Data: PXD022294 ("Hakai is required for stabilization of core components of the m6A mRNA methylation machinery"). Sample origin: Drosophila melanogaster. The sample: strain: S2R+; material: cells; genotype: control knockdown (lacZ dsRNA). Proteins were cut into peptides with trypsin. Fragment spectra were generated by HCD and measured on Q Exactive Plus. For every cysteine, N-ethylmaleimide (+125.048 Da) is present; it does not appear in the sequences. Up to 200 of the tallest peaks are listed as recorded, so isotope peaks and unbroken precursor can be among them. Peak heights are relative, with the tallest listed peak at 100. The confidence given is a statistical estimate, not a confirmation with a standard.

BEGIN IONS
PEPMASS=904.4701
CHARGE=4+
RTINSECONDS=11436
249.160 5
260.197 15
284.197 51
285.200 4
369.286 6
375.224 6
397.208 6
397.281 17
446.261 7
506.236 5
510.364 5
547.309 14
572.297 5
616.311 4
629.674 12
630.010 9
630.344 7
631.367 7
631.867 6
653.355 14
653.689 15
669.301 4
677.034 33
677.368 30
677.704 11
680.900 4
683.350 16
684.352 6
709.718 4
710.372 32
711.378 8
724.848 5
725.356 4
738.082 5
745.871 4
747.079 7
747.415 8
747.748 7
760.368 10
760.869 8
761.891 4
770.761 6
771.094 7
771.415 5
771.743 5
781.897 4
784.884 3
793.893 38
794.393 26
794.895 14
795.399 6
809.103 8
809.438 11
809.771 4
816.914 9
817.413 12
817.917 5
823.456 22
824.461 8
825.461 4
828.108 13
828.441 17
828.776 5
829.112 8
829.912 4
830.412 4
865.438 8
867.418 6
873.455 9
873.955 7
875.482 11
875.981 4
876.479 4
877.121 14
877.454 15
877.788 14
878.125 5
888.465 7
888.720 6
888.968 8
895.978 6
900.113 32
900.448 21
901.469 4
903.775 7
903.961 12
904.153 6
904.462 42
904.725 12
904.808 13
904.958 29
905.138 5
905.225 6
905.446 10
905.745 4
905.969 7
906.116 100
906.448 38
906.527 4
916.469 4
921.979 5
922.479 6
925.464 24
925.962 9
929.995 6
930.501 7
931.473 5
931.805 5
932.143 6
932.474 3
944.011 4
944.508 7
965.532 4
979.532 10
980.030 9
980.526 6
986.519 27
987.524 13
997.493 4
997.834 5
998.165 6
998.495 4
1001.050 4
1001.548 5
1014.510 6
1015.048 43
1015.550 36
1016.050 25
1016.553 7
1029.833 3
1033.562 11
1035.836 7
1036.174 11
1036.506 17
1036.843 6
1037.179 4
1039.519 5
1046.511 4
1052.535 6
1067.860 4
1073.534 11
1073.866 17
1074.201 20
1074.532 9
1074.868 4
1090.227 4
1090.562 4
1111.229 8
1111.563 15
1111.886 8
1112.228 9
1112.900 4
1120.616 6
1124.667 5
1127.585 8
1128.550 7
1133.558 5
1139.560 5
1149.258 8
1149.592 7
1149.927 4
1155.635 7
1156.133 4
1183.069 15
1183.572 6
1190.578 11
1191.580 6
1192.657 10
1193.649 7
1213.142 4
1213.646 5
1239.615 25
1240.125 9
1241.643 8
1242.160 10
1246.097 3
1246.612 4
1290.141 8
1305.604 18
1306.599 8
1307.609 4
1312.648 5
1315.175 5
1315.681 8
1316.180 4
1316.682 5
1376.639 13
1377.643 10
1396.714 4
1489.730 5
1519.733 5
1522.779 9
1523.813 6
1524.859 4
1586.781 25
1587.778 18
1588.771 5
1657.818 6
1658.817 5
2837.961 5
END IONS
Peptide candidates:
1. GILLLDASNKVHVYPEHAAPLADGM(+15.99)YLYTADLK - 99%
Chemical formula: C165H256N40O49S
Precursor mass error: +0.6 ppm
Cleavages seen: 24 of 32
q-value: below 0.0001
Precursor neutral mass: 3613.851 Da
Residues the ladder does not order: G1-L3, A7-V11, P15-E16, L32-K33
Annotation:
- y2, 260.197
- b3, 284.197
- b3 isotope, 285.200
- a4, 369.286
- y3, 375.224
- int PLAD, 397.208
- b4, 397.281
- y4, 446.261
- int PEHAA, 506.236
- b5, 510.364
- y5, 547.309
- b17 3+, 629.674
- b17 3+ isotope, 630.010
- b17 3+ 2nd isotope, 630.344
- b12 2+, 631.367
- b12 2+ isotope, 631.867
- b18 3+, 653.355
- b18 3+ isotope, 653.689
- b19 3+, 677.034
- b19 3+ isotope, 677.368
- b19 3+ 2nd isotope, 677.704
- b13 2+, 680.900
- y6, 710.372
- y6 isotope, 711.378
- b21 3+, 747.079
- b21 3+ isotope, 747.415
- b21 3+ 2nd isotope, 747.748
- y14-CH4SO 2+, 761.891
- b22 3+, 770.761
- b22 3+ isotope, 771.094
- y14-H2O 2+, 784.884
- y14 2+, 793.893
- y14 2+ isotope, 794.393
- y14 2+ 2nd isotope, 794.895
- y14 2+ 3rd isotope, 795.399
- b23 3+, 809.103
- b23 3+ isotope, 809.438
- b23 3+ 2nd isotope, 809.771
- y7, 823.456
- y7 isotope, 824.461
- y7 2nd isotope, 825.461
- b24 3+, 828.108
- b24 3+ isotope, 828.441
- b24 3+ 2nd isotope, 828.776
- b24 3+ 3rd isotope, 829.112
- b16 2+, 875.482
- b16 2+ isotope, 875.981
- b16 2+ 2nd isotope, 876.479
- b25 3+, 877.121
- b25 3+ isotope, 877.454
- b25 3+ 2nd isotope, 877.788
- b25 3+ 3rd isotope, 878.125
- precursor-CH4SO 4+, 888.465
- precursor-CH4SO 4+ isotope, 888.720
- precursor-CH4SO 4+ 2nd isotope, 888.968
- b26 3+, 931.473
- b26 3+ isotope, 931.805
- b26 3+ 2nd isotope, 932.143
- b26 3+ 3rd isotope, 932.474
- b17 2+, 944.011
- b17 2+ isotope, 944.508
- b18 2+, 979.532
- b18 2+ isotope, 980.030
- b18 2+ 2nd isotope, 980.526
- y8, 986.519
- y8 isotope, 987.524
- y27 3+, 997.493
- y27 3+ isotope, 997.834
- y27 3+ 2nd isotope, 998.165
- y27 3+ 3rd isotope, 998.495
- y19-CH4SO 2+, 1014.510
- b19 2+, 1015.048
- b19 2+ isotope, 1015.550
- b19 2+ 2nd isotope, 1016.050
- b19 2+ 3rd isotope, 1016.553
- y28 3+, 1035.836
- y28 3+ isotope, 1036.174
- y28 3+ 2nd isotope, 1036.506
- y28 3+ 3rd isotope, 1036.843
- y19 2+, 1046.511
- y29 3+, 1073.534
- y29 3+ isotope, 1073.866
- y29 3+ 2nd isotope, 1074.201
- y29 3+ 3rd isotope, 1074.532
- y30 3+, 1111.229
- y30 3+ isotope, 1111.563
- b11, 1124.667
- y9, 1133.558
- b22 2+, 1155.635
- b22 2+ isotope, 1156.133
- y10, 1190.578
- y10 isotope, 1191.580
- b23 2+, 1213.142
- b23 2+ isotope, 1213.646
- y22 2+, 1246.097
- y11, 1305.604
- y11 isotope, 1306.599
- y11 2nd isotope, 1307.609
- y12-CH4SO, 1312.648
- b25 2+, 1315.175
- b25 2+ isotope, 1315.681
- b25 2+ 2nd isotope, 1316.180
- b25 2+ 3rd isotope, 1316.682
- y12, 1376.639
- y12 isotope, 1377.643
- b26 2+, 1396.714
- y13, 1489.730
- y14-CH4SO, 1522.779
- y14, 1586.781
- y14 isotope, 1587.778
- y14 2nd isotope, 1588.771
- y15, 1657.818
- y15 isotope, 1658.817